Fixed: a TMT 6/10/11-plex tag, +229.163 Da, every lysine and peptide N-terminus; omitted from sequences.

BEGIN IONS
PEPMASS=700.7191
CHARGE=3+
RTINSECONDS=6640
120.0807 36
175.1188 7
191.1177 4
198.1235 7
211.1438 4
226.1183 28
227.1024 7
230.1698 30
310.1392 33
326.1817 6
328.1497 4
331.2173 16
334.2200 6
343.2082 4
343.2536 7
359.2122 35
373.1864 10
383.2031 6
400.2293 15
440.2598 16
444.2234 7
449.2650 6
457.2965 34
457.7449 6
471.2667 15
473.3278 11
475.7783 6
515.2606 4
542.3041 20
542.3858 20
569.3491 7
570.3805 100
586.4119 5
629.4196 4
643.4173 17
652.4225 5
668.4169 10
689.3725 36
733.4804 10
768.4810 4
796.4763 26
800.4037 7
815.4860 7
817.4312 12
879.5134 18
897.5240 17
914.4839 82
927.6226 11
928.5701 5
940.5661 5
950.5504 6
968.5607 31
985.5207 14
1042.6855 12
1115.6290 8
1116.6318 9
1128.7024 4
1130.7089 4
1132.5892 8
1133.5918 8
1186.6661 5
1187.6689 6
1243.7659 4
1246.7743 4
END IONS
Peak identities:
y1	175.1188
y3	343.2082
y4	400.2293
y5	471.2667
y6	542.3041
y7	689.3725
y8	817.4312
y9	914.4839
y9^2	457.7449
y10	985.5207
y11	1132.5892
b1	343.2536
b2	457.2965
b3	570.3805
b5	796.4763
b6	897.5240
b7	968.5607
b8	1115.6290
b9	1186.6661
y3-17	326.1817
y4-17	383.2031
y8-17	800.4037
b6-18	879.5134
b7-18	950.5504
a3	542.3858
a5	768.4810
a7	940.5661
internal PQ-28	198.1235
internal LP	211.1438
internal PQ	226.1183
internal PE	227.1024
internal PET-18	310.1392
internal PET	328.1497
internal PQF	373.1864
internal FAPQ	444.2234
internal PQFAA	515.2606
F immonium	120.0807
whole tag	230.1698
b8 M+1	1116.6318
y11 M+1	1133.5918
b9 M+1	1187.6689
Interpretation: LNLPETAFAPQFAAGPAR
Reliability: 0.99
PTMs: only the fixed ones
Mass error: -0.6 ppm
Matched intensity: 77%
Bonds covered: 15 of 17
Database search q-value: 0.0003
Taxon: Drosophila melanogaster
Precursor neutral mass: 2099.135 Da

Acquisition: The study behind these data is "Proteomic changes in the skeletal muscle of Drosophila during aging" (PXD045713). The analysed material came from Drosophila melanogaster. The digestion used trypsin. MS instrument: Orbitrap Fusion | fragmentation: HCD.